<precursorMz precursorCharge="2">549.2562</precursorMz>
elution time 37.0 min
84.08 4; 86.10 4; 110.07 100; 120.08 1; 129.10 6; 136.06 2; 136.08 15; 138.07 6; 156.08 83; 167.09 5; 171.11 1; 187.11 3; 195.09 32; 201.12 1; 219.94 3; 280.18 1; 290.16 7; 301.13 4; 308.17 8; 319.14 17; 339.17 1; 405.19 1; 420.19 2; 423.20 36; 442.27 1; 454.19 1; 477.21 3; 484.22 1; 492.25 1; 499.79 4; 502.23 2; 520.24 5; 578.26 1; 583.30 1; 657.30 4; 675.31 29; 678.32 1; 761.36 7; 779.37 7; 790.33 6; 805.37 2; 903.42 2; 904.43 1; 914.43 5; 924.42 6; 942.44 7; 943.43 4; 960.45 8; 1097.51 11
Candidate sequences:
#1 HGIDPTGTYH (near certain)
Modified residues: none
Calculated mass: 1096.4938 Da
Error: +3.7 ppm
Share of listed intensity explained: 88%
Bonds covered: 9 of 9
Order not fixed by the main ion series: none
Annotated peaks: 156.08: y1, 319.14: y2, 420.19: y3, 477.21: y4, 578.26: y5, 675.31: y6, 790.33: y7, 903.42: y8, 960.45: y9, 195.09: b2, 308.17: b3, 423.20: b4, 678.32: b7, 779.37: b8, 942.44: b9, 138.07: y1-H2O, 301.13: y2-H2O, 657.30: y6-H2O, 290.16: b3-H2O, 405.19: b4-H2O, 761.36: b8-H2O, 924.42: b9-H2O, 167.09: a2, 280.18: a3, 171.11: int GI, 520.24: int PTGTY, 86.10: immonium L/I, 110.07: immonium H, 136.08: immonium Y

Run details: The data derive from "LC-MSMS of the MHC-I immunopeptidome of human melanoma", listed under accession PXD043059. Organism: Homo sapiens. Sample details: extract: MHC class I immunoprecipitated peptides. Note that the peptides were measured with no protease digestion. Instrument: orbitrap.